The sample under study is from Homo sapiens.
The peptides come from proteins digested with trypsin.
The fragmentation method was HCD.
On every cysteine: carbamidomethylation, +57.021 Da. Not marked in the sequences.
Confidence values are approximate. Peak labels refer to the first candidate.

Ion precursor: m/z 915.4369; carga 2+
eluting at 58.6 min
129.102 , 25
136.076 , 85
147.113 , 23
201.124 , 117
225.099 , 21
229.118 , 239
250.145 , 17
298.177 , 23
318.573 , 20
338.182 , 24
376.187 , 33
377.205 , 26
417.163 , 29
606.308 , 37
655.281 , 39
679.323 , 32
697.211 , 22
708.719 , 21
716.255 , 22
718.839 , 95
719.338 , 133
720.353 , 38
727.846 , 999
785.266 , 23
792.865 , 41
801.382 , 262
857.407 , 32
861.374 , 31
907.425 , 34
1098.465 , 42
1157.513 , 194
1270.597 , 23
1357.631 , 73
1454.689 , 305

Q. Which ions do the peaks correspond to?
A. [(129.102, "y1-H2O"), (147.113, "y1"), (201.124, "a2"), (229.118, "b2"), (298.177, "internal PSL"), (376.187, "b3"), (377.205, "y3"), (606.308, "y5"), (679.323, "y12^2"), (719.338, "y13-NH3^2"), (720.353, "y6"), (727.846, "y13^2"), (792.865, "y14-NH3^2"), (801.382, "y14^2"), (857.407, "y7"), (1157.513, "y10"), (1270.597, "y11"), (1357.631, "y12"), (1454.689, "y13")]

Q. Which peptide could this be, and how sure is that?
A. DLFPSLGNEHNQTTEK
ID confidence: confident, 99%

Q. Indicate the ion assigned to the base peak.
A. Peak m/z 727.846 -> y13^2: the last 13 residues (PSLGNEHNQTTEK), charge 2+.